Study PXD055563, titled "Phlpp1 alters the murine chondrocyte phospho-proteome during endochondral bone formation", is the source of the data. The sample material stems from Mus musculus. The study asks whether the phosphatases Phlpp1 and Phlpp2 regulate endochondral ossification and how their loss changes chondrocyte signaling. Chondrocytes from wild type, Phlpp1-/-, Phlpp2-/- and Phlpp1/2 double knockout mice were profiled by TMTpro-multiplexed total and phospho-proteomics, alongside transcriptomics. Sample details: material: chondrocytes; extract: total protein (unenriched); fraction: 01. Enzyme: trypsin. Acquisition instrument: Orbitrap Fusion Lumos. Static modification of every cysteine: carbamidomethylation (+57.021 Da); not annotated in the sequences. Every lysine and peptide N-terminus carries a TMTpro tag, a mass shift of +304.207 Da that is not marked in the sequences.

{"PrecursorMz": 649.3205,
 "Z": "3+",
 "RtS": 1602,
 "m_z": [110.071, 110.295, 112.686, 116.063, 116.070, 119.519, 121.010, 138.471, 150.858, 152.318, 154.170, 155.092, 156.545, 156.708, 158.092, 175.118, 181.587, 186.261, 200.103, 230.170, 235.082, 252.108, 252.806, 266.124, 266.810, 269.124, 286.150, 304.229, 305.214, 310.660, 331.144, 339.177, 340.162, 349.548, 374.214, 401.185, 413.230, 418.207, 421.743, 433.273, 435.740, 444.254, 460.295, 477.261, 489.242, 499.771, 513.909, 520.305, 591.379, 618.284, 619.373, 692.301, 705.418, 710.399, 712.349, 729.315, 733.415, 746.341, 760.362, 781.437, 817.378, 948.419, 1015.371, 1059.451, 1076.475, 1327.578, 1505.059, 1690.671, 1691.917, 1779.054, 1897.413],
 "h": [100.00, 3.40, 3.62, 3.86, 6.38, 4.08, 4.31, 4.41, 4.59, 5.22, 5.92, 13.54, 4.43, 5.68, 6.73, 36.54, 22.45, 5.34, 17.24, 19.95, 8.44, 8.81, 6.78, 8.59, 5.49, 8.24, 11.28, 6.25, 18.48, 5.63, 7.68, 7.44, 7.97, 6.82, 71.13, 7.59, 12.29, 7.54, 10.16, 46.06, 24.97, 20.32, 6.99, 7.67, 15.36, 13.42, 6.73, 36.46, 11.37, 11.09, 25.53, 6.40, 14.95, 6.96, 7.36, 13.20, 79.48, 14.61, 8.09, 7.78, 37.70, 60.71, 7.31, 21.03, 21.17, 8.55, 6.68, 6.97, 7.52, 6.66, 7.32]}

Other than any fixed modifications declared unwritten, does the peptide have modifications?
No, nothing to report.

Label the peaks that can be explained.
175.118: y1
374.214: y3
489.242: y4
618.284: y5
746.341: y6
817.378: y7
948.419: y8
1076.475: y9
1327.578: y11
433.273: b1
520.305: b2
619.373: b3
733.415: b4
435.740: b5^2
499.771: b6^2
158.092: y1-NH3
286.150: y2-NH3
729.315: y6-NH3
1059.451: y9-NH3
591.379: a3
705.418: a4
200.103: AQ internal
252.108: NH internal
266.124: HQ internal
331.144: QMA internal
110.071: Imm-H
305.214: cleaved tag

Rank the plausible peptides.
QSVNHQMAQEDAQR
Match confidence: 0.99
Lower-ranked matches: none

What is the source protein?
Annexin A7 (Anxa7, Q07076), residues 310 to 323.

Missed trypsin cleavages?
Zero.

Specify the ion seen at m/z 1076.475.
The signal at m/z 1076.475 corresponds to y9, namely the last 9 residues (QMAQEDAQR), charge 1+.

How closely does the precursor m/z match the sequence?
0.0 ppm, based on a calculated m/z of 649.3205.